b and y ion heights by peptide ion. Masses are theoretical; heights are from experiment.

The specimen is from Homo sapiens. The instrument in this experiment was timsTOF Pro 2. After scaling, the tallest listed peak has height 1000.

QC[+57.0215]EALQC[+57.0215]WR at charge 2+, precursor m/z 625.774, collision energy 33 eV
361.198:370 [y2]
418.139:381 [b3]
489.176:267 [b4]
521.229:326 [y3]
602.260:306 [b5]
649.287:1000 [y4]
762.372:508 [y5]
833.409:342 [y6]
962.451:435 [y7]
1122.482:220 [y8]

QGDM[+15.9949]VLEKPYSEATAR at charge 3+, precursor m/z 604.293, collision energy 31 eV
301.114:542 [b3]
418.241:668 [y4]
447.719:731 [y8++]
511.767:576 [y9++]
547.283:382 [y5]
576.288:878 [y10++]
632.830:618 [y11++]
634.315:513 [y6]
660.302:1000 [b6]
797.379:441 [y7]
894.432:399 [y8]

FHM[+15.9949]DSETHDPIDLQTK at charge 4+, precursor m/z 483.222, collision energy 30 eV
248.160:424 [y2]
285.135:907 [b2]
359.211:457 [y6++]
376.219:357 [y3]
382.139:579 [b6++]
432.170:322 [b3]
489.303:749 [y4]
533.780:534 [y9++]
547.197:190 [b4]
558.706:1000 [b9++]
604.330:495 [y5]
607.233:572 [b10++]
634.229:540 [b5]
648.825:501 [y11++]
663.775:473 [b11++]
717.414:280 [y6]
721.288:376 [b12++]
763.272:508 [b6]
814.467:215 [y7]
864.319:952 [b7]
892.383:225 [b15++]
1001.378:428 [b8]
1116.405:106 [b9]

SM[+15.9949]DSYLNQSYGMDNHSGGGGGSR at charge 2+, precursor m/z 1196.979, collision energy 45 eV
433.215:691 [y5]
634.290:585 [y8]
713.281:378 [b6]
827.324:724 [b7]
885.392:713 [y10]
1000.419:559 [y11]
1188.481:1000 [y13]

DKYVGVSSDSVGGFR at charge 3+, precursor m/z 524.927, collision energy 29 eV
244.129:564 [b2]
379.209:506 [y3]
407.193:442 [b3]
436.230:1000 [y4]
506.261:515 [b4]
535.299:720 [y5]
563.282:552 [b5]
569.275:366 [b11++]
622.331:692 [y6]
662.351:351 [b6]
737.358:537 [y7]
749.383:512 [b7]
824.390:329 [y8]
836.415:274 [b8]
911.422:210 [y9]
951.442:296 [b9]
1038.474:125 [b10]